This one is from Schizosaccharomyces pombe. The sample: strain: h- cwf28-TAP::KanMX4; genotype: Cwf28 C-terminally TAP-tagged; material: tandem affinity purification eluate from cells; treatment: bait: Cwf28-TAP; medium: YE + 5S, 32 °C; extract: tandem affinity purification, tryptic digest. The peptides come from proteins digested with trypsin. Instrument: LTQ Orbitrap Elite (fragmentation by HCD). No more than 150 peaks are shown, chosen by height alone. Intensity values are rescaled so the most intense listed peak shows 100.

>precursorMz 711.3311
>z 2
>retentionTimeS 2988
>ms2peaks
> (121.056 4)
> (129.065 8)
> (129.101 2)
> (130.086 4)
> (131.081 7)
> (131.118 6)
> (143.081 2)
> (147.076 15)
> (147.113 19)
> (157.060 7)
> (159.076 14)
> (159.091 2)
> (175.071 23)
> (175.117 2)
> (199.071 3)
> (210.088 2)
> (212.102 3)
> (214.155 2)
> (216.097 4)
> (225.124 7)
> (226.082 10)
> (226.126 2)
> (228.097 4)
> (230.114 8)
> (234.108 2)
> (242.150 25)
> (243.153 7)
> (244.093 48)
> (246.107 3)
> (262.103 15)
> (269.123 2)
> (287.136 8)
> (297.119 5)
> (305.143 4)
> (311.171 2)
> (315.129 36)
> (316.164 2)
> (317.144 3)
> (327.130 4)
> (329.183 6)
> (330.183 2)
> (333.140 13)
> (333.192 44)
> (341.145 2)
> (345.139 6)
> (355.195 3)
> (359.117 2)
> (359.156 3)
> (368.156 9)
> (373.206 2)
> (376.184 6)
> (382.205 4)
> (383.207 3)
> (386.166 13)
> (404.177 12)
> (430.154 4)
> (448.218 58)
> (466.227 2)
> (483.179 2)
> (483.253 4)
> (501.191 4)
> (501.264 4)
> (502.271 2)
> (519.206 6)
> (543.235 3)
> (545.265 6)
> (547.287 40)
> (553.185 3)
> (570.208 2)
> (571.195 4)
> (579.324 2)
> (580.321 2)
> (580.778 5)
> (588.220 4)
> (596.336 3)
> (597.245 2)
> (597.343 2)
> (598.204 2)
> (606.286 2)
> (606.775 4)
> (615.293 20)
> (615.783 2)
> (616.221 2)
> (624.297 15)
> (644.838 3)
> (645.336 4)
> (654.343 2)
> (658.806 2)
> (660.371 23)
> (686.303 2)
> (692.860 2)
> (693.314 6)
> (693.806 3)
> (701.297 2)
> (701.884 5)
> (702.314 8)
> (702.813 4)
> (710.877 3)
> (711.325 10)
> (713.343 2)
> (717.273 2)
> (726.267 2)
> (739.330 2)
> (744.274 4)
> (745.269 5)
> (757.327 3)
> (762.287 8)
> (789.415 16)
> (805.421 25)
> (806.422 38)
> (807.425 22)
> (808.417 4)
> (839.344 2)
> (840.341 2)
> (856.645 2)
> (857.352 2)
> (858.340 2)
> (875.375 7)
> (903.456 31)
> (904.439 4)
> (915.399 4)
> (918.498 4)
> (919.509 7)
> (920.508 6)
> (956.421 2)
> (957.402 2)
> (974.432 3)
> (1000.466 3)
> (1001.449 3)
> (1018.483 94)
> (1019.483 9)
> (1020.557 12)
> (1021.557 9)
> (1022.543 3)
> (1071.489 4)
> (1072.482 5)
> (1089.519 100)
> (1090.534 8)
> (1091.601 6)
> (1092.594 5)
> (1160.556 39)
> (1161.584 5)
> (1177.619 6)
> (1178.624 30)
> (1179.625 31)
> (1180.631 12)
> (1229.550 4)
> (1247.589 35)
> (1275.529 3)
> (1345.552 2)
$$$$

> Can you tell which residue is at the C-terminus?
K (lysine).

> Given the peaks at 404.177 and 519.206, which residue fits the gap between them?
Gap of 115.029 observed, consistent with residue mass 115.027 for aspartate (D).

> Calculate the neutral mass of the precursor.
1420.648 Da, the result of (m/z minus 1.00728) times 2.

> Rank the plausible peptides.
SSSAADNEIVDWK
Estimated probability: 99%
Lower-ranked matches: none

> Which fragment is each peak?
y1-18 129.101, y1-17 130.086, internal SA-28 131.081, internal AA 143.081, a2 147.076, y1 147.113, b2-18 157.060, internal SA 159.076, immonium W 159.091, b2 175.071, internal SAA-18 212.102, internal SSA-18 228.097, internal SAA 230.114, a3 234.108, b3-18 244.093, internal SSA 246.107, b3 262.103, a4 305.143, b4-18 315.129, y2-17 316.164, internal SSAA 317.144, b4 333.140, y2 333.192, internal SAAD 345.139, internal DNE 359.117, a5 376.184, b5-18 386.166, b5 404.177, internal ADNE 430.154, y3 448.218, b6-18 501.191, b6 519.206, y9^2 545.265, y4 547.287, y10^2 580.778, y11-18^2 615.293, y11-17^2 615.783, b7-17 616.221, y11^2 624.297, y12-18^2 658.806, y5 660.371, p^2 711.325, b8-18 744.274, b8-17 745.269, b8 762.287, y6 789.415, b9-17 858.340, b9 875.375, y7 903.456, b10 974.432, y8-18 1000.466, y8-17 1001.449, y8 1018.483, y8 M+1 1019.483, y9 1089.519, y10 1160.556, y11 1247.589